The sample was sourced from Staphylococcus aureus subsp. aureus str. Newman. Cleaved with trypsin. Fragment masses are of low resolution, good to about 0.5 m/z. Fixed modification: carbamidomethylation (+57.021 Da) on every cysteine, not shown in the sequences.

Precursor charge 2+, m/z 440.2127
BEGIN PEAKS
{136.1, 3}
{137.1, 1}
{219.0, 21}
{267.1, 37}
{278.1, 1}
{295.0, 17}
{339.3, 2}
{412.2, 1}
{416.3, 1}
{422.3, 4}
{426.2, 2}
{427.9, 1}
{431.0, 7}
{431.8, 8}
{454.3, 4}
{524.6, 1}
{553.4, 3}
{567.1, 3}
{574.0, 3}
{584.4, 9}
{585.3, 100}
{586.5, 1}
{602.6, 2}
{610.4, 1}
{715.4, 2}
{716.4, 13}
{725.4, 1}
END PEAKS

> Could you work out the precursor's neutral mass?
878.411 Da [(m/z − 1.00728) × 2].

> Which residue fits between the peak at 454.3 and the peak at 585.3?
Between the peaks lies a gap of 131.0, matching methionine (M), for which the residue mass is 131.0.

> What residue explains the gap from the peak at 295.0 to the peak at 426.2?
The gap is 131.2, which matches methionine (M), residue mass 131.0.

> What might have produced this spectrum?
YMMDALK[+8.0142] (0.99)

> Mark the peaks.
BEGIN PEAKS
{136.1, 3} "unassigned"
{137.1, 1} "unassigned"
{219.0, 21} "unassigned"
{267.1, 37} "a2"
{278.1, 1} "unassigned"
{295.0, 17} "b2"
{339.3, 2} "y3"
{412.2, 1} "unassigned"
{416.3, 1} "unassigned"
{422.3, 4} "unassigned"
{426.2, 2} "b3"
{427.9, 1} "unassigned"
{431.0, 7} "unassigned"
{431.8, 8} "unassigned"
{454.3, 4} "y4"
{524.6, 1} "unassigned"
{553.4, 3} "unassigned"
{567.1, 3} "unassigned"
{574.0, 3} "unassigned"
{584.4, 9} "unassigned"
{585.3, 100} "y5"
{586.5, 1} "y5 isotope"
{602.6, 2} "unassigned"
{610.4, 1} "unassigned"
{715.4, 2} "unassigned"
{716.4, 13} "y6"
{725.4, 1} "unassigned"
END PEAKS

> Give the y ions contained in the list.
y3, y4, y5 and y6.